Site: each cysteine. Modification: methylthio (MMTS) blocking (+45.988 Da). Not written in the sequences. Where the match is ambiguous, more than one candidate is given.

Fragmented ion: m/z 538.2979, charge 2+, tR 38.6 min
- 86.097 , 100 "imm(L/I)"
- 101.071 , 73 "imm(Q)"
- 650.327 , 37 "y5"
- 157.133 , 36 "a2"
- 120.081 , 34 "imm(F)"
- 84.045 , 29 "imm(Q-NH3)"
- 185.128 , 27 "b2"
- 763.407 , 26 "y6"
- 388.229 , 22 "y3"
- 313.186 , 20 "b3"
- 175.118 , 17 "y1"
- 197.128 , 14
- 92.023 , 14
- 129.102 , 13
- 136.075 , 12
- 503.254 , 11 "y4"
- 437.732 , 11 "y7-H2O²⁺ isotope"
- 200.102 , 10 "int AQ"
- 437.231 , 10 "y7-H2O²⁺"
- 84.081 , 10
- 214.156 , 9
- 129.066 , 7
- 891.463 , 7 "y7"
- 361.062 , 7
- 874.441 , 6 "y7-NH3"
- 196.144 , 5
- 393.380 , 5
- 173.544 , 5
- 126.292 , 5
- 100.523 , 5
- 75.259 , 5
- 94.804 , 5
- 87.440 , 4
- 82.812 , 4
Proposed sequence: LAQIFDNVR
Confidence in the match: confident, 99%
Modifications: none; Formula: C48H78N14O14; Monoisotopic mass: 1074.5822 Da; Precursor error: -0.9 ppm; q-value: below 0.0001; Precursor neutral mass: 1074.581 Da; Order taken from the database: L1-A2, N7-V8

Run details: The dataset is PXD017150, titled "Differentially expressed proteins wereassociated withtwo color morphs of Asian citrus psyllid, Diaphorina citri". Taxonomy: Diaphorina citri. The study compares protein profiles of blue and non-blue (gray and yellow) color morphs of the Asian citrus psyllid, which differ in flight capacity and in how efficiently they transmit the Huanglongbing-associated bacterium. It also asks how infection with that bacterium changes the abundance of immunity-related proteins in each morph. Cleavage enzyme: trypsin. The data come from Q Exactive.